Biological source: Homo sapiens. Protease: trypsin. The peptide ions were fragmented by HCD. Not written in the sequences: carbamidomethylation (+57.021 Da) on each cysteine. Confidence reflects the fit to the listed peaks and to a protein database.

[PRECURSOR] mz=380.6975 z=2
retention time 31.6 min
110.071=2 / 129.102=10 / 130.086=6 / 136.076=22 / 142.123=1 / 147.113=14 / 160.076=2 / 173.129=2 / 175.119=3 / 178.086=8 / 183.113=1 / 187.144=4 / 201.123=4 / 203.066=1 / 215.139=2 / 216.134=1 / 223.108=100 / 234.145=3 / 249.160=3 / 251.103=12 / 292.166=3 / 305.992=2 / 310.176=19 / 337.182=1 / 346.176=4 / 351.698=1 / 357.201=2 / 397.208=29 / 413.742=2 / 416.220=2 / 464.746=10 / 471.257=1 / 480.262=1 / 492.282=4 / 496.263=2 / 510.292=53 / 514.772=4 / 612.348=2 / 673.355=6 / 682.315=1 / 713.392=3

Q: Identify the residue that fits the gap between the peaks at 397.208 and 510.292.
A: The interval measures 113.084 and matches leucine or isoleucine (L/I), residue mass 113.084.

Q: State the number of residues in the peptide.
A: Number of residues: 6.

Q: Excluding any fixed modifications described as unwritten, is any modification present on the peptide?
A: No, none.

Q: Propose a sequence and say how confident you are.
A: SYISYK
How sure: fairly confident, 95%

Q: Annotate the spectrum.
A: y(1)-H2O 129.102; y(1)-NH3 130.086; Y immonium 136.076; y(1) 147.113; int. IS-CO 173.129; int. IS-H2O 183.113; int. IS 201.123; a(2) 223.108; b(2) 251.103; y(2)-H2O 292.166; y(2) 310.176; y(5)^2 337.182; b(3)-H2O 346.176; y(3) 397.208; y(4)-H2O 492.282; y(4) 510.292; y(5) 673.355